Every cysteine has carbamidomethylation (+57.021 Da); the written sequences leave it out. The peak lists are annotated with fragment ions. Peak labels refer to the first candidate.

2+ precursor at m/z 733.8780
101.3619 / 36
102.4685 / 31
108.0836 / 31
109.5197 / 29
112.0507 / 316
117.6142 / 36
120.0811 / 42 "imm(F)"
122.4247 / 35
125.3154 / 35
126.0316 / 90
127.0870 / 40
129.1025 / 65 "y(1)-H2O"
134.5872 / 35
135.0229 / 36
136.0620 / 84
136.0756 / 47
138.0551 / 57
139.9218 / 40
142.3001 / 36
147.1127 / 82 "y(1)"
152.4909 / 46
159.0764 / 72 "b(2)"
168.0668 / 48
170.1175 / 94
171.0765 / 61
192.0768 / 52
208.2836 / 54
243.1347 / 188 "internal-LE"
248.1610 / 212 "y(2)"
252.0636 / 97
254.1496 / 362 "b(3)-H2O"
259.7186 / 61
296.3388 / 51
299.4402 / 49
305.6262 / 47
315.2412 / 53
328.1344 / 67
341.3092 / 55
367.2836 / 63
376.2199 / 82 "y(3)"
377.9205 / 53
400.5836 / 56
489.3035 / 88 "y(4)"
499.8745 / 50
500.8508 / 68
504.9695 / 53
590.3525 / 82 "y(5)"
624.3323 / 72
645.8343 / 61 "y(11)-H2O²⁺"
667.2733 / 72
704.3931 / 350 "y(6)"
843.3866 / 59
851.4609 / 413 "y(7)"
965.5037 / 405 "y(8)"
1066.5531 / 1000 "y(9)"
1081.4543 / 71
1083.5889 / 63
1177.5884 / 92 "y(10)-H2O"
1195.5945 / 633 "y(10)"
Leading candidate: GTLETNFNTLQTK (99%)
Modified residues: none
Calculated monoisotopic mass: 1465.7413 Da
Neutral mass: 1465.741 Da
Order taken from the database: G1-T2

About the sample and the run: Source species: Exaiptasia diaphana. Sample conditions: material: whole anemones; extract: TiO2 phosphopeptide enrichment after high pH fractionation. The protease here was trypsin. The software merged each recognised isotope cluster into one peak at charge 1.